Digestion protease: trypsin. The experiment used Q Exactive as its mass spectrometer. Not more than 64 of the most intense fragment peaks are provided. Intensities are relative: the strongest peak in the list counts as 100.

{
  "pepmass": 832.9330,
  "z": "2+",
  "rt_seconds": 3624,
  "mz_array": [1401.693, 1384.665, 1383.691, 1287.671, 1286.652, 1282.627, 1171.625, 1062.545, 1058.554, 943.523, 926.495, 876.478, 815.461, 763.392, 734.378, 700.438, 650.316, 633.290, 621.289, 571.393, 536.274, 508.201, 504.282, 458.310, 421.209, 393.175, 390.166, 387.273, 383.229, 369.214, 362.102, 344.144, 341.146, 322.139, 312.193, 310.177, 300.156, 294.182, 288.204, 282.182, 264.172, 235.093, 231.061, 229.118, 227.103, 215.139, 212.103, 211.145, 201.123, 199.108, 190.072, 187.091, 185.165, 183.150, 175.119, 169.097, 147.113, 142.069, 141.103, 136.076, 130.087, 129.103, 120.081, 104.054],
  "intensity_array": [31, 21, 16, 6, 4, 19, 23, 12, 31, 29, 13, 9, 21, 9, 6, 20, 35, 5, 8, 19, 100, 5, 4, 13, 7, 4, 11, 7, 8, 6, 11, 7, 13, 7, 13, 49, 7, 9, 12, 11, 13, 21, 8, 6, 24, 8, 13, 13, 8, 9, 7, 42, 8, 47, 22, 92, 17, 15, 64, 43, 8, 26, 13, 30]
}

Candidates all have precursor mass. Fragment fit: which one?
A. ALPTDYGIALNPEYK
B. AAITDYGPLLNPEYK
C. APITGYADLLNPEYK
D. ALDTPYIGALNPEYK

Option C, APITGYADLLNPEYK.

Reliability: 0.99
What each peak is: y_1 147.113 | y_2 310.177 | y_4 536.274 | y_5 650.316 | y_6 763.392 | y_7 876.478 | y_9 1062.545 | y_11 1282.627 | y_12 1383.691 | b_2 169.097 | b_3 282.182 | b_4 383.229 | y_1-18 129.103 | y_1-17 130.087 | y_3-18 421.209 | y_5-17 633.290 | b_3-18 264.172 | a_2 141.103 | PI-28 internal 183.150 | PE-28 internal 199.108 | DL-28 internal 201.123 | PI internal 211.145 | NP internal 212.103 | IT internal 215.139 | PE internal 227.103 | DL internal 229.118 | PIT-18 internal 294.182 | ADL internal 300.156 | PIT internal 312.193 | TGY internal 322.139 | NPE internal 341.146 | PITG internal 369.214 | PEY internal 390.166 | TGYA internal 393.175 | imm. Y 136.076